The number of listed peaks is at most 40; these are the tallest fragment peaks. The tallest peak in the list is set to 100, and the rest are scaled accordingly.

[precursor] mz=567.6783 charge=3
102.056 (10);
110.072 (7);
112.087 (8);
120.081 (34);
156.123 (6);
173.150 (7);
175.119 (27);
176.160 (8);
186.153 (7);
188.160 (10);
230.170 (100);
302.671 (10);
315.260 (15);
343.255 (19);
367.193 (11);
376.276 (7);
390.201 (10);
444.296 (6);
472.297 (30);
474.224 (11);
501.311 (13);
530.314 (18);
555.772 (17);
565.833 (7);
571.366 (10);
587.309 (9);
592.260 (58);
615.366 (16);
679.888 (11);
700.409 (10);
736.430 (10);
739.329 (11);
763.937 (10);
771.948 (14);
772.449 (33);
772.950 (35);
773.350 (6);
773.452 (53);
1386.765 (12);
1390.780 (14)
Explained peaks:
  230.170 whole tag
  472.297 b2
  343.255 b1
  530.314 y3
  615.366 y7^2
  315.260 a1
  501.311 y5^2
  679.888 y8^2
  700.409 b4
  102.056 Imm-E
  571.366 b3
  565.833 y6^2
  376.276 y1
Best hit: [TMT6plex]-LEVENK[TMT6plex]GD[Dehydrated]K[TMT6plex]
How sure: 90%
Modified residues: a TMT 6/10/11-plex tag on the N-terminus, a TMT 6/10/11-plex tag on K6, dehydration on D8 and a TMT 6/10/11-plex tag on K9 | Elemental formula: C67[13C]12H132N15[15N]3O22 | Cleavages seen: 6 of 8 | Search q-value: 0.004 | Organism: Mus musculus | Order not fixed by the main ion series: N5-K6, G7-D8

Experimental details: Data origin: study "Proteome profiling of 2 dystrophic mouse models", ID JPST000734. Sample from Mus musculus. The sample: strain: C57BL/6 background; material: tibialis anterior muscle; health: mixed: healthy and Duchenne muscular dystrophy models; time: 16 weeks of age; multiplexed genotypes: wild type, mdx, mdx52 (3 mice each); fraction: IEF fraction 62. Digest: trypsin. Spectra were acquired by HCD fragmentation; the instrument was Q Exactive.